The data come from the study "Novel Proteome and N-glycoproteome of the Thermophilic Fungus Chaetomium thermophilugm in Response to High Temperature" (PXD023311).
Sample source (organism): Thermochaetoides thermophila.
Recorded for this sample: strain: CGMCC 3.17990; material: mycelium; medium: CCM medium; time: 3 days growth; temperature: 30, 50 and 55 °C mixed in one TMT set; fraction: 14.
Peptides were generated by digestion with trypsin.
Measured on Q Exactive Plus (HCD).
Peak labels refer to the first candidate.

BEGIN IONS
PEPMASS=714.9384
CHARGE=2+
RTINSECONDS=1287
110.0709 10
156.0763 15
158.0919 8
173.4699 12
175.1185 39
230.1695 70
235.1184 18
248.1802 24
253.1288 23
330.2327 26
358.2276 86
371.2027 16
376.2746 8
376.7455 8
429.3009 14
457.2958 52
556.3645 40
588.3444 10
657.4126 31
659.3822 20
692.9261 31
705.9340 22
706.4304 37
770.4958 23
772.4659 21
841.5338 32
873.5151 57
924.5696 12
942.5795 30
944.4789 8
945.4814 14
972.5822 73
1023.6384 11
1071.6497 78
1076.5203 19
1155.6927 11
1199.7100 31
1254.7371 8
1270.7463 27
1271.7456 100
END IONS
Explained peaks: y1-NH3 (158.0919), y1 (175.1185), cleaved tag (230.1695), a1 (330.2327), b1 (358.2276), y4-NH3 (371.2027), a2 (429.3009), b2 (457.2958), b3 (556.3645), y6 (588.3444), b4 (657.4126), y7 (659.3822), precursor-H2O²⁺ (705.9340), precursor-NH3²⁺ (706.4304), b5 (770.4958), y8 (772.4659), b6 (841.5338), y9 (873.5151), b7-H2O (924.5696), b7 (942.5795), y10 (972.5822), b8-H2O (1023.6384), y11 (1071.6497), b10 (1155.6927)
Best candidate: [TMT6plex]-QVVTLATVGGVR 99%
Chemical formula: C60[13C]4H114N17[15N]O18
Precursor error: -2.8 ppm
Share of listed intensity explained: 70%
Cleavages seen: 9 of 11
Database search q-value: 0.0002
Source protein: Phosducin-like protein (CTHT_0014620, G0S1S3)
Location: 188-199